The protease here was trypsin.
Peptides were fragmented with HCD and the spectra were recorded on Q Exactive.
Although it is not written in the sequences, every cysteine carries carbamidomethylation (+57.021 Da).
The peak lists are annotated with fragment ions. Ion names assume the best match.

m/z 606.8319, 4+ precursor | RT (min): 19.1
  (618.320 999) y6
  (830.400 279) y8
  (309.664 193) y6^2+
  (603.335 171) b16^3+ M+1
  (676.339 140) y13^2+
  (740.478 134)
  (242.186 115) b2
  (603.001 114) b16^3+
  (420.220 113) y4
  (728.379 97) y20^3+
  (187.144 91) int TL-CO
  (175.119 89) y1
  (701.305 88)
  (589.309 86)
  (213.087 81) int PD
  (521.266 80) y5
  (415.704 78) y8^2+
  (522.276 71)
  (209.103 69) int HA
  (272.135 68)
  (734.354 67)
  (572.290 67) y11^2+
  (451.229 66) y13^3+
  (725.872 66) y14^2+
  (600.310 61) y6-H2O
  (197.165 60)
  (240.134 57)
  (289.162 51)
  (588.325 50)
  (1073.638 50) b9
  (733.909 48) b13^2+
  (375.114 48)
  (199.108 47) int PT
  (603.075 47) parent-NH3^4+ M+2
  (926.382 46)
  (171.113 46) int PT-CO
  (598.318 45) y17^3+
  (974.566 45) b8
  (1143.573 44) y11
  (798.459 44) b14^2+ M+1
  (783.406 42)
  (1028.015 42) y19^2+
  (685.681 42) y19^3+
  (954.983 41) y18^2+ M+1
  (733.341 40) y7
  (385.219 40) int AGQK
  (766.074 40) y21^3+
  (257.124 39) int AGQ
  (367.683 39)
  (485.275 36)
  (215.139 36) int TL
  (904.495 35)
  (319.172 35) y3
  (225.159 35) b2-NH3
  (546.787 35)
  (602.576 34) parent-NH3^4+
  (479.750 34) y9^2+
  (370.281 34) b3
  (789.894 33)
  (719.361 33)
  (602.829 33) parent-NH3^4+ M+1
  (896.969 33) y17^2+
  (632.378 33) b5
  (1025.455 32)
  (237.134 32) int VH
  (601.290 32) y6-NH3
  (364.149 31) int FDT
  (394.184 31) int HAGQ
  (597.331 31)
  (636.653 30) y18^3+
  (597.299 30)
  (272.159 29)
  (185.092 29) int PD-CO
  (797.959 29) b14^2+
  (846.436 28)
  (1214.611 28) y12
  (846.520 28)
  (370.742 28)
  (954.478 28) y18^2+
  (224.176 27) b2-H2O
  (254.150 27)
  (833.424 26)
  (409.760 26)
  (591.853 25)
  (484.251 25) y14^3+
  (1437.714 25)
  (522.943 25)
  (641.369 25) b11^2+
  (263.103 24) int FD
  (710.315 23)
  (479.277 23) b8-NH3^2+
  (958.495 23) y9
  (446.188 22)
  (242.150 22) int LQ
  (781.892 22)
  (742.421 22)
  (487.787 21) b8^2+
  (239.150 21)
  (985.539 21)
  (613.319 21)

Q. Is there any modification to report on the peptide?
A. No modification to report.

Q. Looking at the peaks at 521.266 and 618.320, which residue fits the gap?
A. A difference of 97.054 is observed; it matches proline (P), residue mass 97.053.

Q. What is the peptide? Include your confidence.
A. KLKFDTLQVHAGQKPDPTTGSR, high

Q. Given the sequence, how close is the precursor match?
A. Since the calculated m/z is 606.8303, the error works out to +2.6 ppm.

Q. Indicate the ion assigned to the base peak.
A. The annotation at m/z 618.320 is y6, which stands for the last 6 residues (PTTGSR), charge 1+.